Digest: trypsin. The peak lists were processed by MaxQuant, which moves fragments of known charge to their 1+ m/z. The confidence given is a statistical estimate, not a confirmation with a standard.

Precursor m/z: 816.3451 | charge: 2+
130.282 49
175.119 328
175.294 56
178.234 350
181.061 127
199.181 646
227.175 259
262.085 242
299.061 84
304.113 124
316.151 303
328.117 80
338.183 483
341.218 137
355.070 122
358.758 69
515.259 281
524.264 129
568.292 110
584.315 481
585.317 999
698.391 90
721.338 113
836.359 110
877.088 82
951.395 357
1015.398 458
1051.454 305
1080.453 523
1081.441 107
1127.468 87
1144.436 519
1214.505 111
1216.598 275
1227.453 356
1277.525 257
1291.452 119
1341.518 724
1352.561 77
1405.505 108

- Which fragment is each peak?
  y1 +R = 175.12, y2 +Y = 338.18, y3 +W = 524.26, y7 = 1015.40, y8 +E = 1144.44, y10 +NM[Oxidation] = 1405.51, b2 +IL = 227.18, b3 +N = 341.22, y5-CH4SO = 721.34, y7-CH4SO = 951.40, y10-CH4SO = 1341.52, a2 = 199.18

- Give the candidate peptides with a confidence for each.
  #1 ILNM[Oxidation]EDDM[Oxidation]NWYR [very strong]

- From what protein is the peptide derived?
  Growth factor receptor-bound protein 2 (LOC126912522, A0A2H1WG69, Spodoptera frugiperda), residues 27 to 38 (not unique: other genes encoding it, 1).

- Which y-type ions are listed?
  y1, y2, y3, y7, y8 and y10.

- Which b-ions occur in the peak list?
  b2 and b3.